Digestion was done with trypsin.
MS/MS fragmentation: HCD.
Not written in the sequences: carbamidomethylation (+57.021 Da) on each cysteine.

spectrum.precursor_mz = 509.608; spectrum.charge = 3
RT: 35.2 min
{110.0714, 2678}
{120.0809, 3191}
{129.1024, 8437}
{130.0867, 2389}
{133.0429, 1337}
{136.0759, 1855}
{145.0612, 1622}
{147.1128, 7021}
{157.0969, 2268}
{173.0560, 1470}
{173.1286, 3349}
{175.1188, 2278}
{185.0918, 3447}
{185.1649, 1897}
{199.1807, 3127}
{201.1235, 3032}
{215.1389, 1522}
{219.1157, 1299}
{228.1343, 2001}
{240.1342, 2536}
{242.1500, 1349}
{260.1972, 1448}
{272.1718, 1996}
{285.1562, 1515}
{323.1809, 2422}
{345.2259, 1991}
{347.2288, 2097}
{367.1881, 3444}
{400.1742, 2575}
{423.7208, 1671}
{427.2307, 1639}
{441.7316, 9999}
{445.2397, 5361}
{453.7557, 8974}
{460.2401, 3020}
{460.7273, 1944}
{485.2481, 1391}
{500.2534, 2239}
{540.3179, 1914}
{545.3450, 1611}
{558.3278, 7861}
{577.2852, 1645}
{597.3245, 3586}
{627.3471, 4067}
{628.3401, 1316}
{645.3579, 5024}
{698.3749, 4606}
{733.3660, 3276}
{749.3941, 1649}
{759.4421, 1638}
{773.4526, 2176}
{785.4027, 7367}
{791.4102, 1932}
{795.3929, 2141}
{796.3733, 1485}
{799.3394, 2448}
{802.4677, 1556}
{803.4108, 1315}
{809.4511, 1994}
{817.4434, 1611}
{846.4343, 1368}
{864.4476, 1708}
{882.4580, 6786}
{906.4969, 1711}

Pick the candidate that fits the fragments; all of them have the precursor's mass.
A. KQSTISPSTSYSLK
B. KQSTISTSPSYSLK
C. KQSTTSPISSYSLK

Answer: A, KQSTISPSTSYSLK. In terms of matched b and y ions, the counts are 13 for A, 11 for B and 5 for C.

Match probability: 0.99
Peaks accounted for: 147.1128 is y1 | 260.1972 is y2 | 347.2288 is y3 | 597.3245 is y5 | 698.3749 is y6 | 785.4027 is y7 | 882.4580 is y8 | 441.7316 is y8(2+) | 485.2481 is y9(2+) | 445.2397 is b4 | 558.3278 is b5 | 645.3579 is b6 | 323.1809 is b6(2+) | 129.1024 is y1-H2O | 130.0867 is y1-NH3 | 864.4476 is y8-H2O | 240.1342 is b2-NH3 | 120.0809 is b2-H2O(2+) | 427.2307 is b4-H2O | 540.3179 is b5-H2O | 627.3471 is b6-H2O | 157.0969 is int. SP-CO | 173.1286 is int. IS-CO | 185.0918 is int. SP | 201.1235 is int. IS | 215.1389 is int. TI | 136.0759 is imm(Y)